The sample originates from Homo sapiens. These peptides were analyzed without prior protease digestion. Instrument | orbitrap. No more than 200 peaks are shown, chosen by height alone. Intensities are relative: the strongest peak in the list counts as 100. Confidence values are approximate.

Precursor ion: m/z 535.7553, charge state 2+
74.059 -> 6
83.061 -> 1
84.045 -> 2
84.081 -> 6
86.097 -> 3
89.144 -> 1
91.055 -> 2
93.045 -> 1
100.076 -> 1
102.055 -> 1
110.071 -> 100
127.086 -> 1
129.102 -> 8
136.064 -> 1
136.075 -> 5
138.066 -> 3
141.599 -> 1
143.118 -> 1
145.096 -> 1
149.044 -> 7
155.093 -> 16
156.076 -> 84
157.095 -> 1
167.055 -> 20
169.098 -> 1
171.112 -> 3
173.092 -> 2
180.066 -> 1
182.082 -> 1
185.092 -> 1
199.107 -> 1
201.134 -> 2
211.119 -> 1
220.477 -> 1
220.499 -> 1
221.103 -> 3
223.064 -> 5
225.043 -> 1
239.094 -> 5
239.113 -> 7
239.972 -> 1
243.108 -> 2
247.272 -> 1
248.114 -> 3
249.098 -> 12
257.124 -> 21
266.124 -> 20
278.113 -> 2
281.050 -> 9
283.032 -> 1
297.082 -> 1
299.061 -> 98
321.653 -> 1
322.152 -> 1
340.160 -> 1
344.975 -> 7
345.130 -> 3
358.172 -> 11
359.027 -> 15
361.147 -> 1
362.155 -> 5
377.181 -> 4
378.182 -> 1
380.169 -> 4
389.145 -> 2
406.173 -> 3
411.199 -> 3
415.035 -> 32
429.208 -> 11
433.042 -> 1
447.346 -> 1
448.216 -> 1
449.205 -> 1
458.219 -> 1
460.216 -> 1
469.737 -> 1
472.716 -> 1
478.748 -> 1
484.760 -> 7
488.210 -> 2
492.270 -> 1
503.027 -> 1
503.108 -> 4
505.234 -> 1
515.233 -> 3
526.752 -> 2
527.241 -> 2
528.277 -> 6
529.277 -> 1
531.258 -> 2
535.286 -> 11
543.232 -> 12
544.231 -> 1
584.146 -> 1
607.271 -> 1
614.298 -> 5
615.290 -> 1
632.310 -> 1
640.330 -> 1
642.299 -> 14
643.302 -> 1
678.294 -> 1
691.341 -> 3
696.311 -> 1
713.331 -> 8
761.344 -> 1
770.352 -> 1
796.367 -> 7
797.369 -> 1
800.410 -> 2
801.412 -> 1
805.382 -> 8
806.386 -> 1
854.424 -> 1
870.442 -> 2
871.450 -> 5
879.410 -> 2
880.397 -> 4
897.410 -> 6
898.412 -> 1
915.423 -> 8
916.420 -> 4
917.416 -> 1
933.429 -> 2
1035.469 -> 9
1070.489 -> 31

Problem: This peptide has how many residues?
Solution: A total of 9 residues.

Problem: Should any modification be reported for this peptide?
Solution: None to report.

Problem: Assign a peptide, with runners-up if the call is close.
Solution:
1. HQNYVATTH, probability 0.99

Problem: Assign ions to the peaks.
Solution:
  74.059 imm. T
  84.045 imm. Q-NH3
  110.071 imm. H
  136.075 imm. Y
  138.066 y1-H2O
  143.118 int(VA-CO)
  145.096 int(AT-CO)
  156.076 y1
  171.112 int(VA)
  173.092 int(AT)
  239.113 y2-H2O
  243.108 int(QN)
  248.114 b2-H2O
  249.098 b2-NH3
  257.124 y2
  266.124 b2
  278.113 int(NY)
  321.653 b5++
  340.160 y3-H2O
  358.172 y3
  362.155 b3-H2O
  377.181 int(NYV)
  378.182 int(NYV) isotope
  380.169 b3
  406.173 int(QNY)
  411.199 y4-H2O
  429.208 y4
  448.216 int(NYVA)
  458.219 b8++
  515.233 a4
  526.752 p-H2O++
  527.241 p-NH3++
  528.277 y5
  529.277 y5 isotope
  543.232 b4
  544.231 b4 isotope
  642.299 b5
  643.302 b5 isotope
  691.341 y6
  696.311 b6-NH3
  713.331 b6
  796.367 b7-H2O
  797.369 b7-H2O isotope
  805.382 y7
  806.386 y7 isotope
  897.410 b8-H2O
  898.412 b8-H2O isotope
  915.423 b8
  916.420 b8 isotope
  917.416 b8 2nd isotope

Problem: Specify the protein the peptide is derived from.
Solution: Nuclear receptor subfamily 4 group A member 2 (NR4A2, P43354), residues 153 to 161.

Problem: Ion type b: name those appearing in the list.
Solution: b2, b3, b4, b5, b6 and b8.